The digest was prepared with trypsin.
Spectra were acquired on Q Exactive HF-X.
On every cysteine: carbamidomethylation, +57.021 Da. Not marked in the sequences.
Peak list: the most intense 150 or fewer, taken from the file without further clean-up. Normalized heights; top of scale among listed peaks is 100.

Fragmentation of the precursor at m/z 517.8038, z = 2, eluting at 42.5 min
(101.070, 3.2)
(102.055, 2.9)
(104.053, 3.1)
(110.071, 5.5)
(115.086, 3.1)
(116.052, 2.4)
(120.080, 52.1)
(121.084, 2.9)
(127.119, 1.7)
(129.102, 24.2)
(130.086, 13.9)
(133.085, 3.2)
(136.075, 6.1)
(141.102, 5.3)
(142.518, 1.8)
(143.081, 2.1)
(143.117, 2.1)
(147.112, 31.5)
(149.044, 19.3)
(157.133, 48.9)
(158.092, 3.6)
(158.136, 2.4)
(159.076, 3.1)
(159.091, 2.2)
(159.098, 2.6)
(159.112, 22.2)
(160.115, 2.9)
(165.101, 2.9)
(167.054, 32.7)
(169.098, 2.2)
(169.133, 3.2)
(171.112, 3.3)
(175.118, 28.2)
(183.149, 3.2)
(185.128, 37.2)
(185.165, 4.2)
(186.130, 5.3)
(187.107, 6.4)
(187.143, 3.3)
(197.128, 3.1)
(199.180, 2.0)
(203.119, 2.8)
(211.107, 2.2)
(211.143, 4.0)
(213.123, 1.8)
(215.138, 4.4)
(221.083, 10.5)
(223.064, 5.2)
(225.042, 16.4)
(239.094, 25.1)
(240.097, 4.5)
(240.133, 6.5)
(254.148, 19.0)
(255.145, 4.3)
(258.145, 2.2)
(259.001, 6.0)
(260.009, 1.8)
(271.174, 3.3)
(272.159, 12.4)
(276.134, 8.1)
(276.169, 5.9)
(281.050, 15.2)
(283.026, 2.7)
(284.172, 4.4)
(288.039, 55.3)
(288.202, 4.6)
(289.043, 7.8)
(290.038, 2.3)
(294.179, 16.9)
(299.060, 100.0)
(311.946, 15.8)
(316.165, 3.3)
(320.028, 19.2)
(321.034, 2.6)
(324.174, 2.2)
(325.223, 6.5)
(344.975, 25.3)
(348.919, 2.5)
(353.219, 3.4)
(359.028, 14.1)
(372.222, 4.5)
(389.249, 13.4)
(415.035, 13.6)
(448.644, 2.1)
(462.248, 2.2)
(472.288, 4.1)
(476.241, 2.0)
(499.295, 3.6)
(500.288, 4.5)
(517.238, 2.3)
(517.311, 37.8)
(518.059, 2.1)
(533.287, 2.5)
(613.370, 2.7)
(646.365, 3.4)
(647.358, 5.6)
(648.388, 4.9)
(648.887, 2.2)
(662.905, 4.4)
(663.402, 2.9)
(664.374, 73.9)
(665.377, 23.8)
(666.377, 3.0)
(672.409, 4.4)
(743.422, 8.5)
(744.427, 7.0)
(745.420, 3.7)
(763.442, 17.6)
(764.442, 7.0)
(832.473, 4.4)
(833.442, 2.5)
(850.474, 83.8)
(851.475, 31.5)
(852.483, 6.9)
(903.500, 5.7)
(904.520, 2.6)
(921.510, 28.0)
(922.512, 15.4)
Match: LASVFQTLR, very high, 99%
PTMs: none
Calculated monoisotopic mass: 1033.5920 Da
Error: +1.0 ppm
Explained intensity: 47%
Cleavages seen: 7 of 8
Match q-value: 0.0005
Residues whose order the peaks leave open: F5-Q6
Explained peaks:
175.118 → y1
288.202 → y2
389.249 → y3
664.374 → y5
763.442 → y6
850.474 → y7
921.510 → y8
185.128 → b2
272.159 → b3
158.092 → y1-NH3
271.174 → y2-NH3
372.222 → y3-NH3
499.295 → y4-H2O
324.174 → y5-NH3 2+
833.442 → y7-NH3
903.500 → y8-H2O
254.148 → b3-H2O
353.219 → b4-H2O
500.288 → b5-H2O
157.133 → a2
159.076 → internal AS
159.112 → internal SV-CO
169.098 → internal SV-H2O
187.107 → internal SV
187.143 → internal TL-CO
197.128 → internal TL-H2O
215.138 → internal TL
240.133 → internal ASV-H2O
258.145 → internal ASV
276.134 → internal FQ
101.070 → Q immonium
120.080 → F immonium
121.084 → F immonium isotope
158.136 → a2 isotope
160.115 → internal SV-CO isotope
186.130 → b2 isotope
665.377 → y5 isotope
666.377 → y5 2nd isotope
764.442 → y6 isotope
851.475 → y7 isotope
852.483 → y7 2nd isotope
922.512 → y8 isotope